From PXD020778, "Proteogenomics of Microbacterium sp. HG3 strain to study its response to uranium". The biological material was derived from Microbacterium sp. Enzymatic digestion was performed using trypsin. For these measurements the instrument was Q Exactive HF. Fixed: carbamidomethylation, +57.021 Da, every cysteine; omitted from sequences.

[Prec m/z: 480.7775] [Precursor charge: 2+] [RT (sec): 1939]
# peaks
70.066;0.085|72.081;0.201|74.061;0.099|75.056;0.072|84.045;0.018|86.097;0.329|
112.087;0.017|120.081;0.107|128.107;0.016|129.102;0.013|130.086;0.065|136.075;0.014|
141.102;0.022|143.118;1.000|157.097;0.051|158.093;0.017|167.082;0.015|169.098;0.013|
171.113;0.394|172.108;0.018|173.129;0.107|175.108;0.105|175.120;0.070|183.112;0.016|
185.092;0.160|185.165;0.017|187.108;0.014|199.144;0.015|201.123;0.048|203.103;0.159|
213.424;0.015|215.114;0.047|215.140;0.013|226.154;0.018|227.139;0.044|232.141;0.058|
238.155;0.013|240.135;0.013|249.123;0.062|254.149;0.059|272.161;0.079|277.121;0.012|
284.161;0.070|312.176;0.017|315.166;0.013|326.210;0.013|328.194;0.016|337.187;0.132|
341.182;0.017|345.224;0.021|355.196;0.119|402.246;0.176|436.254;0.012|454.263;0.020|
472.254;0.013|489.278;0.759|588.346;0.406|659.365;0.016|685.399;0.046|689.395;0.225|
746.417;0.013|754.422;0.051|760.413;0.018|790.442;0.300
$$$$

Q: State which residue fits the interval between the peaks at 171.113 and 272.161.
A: Gap: 101.048 | Match: threonine (T) | Residue mass: 101.048

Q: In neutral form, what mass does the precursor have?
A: 959.540 Da = 2 × (m/z − 1.00728).

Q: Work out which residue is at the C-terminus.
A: R (arginine).

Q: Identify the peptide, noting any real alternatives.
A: GITTVSGLGR
Match confidence: high

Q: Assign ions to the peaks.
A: 143.118 a2 | 489.278 y5 | 588.346 y6 | 171.113 b2 | 86.097 L/I immonium | 790.442 y8 | 689.395 y7 | 72.081 V immonium | 402.246 y4 | 185.092 internal TT-H2O | 203.103 internal TT | 355.196 b4-H2O | 173.129 internal TV-CO | 175.108 internal TT-CO | 74.061 T immonium | 272.161 b3 | 175.120 y1 | 254.149 b3-H2O | 232.141 y2 | 201.123 internal TV | 215.114 y2-NH3 | 345.224 y3 | 454.263 b5-H2O | 112.087 R-NH3 immonium | 158.093 y1-NH3 | 183.112 internal TV-H2O | 328.194 y3-NH3 | 187.108 internal VS | 315.166 internal SGLG | 472.254 y5-NH3 | 215.140 internal IT | 169.098 internal VS-H2O

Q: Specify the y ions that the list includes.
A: y1, y2, y3, y4, y5, y6, y7 and y8.

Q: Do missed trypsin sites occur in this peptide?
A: The peptide contains none.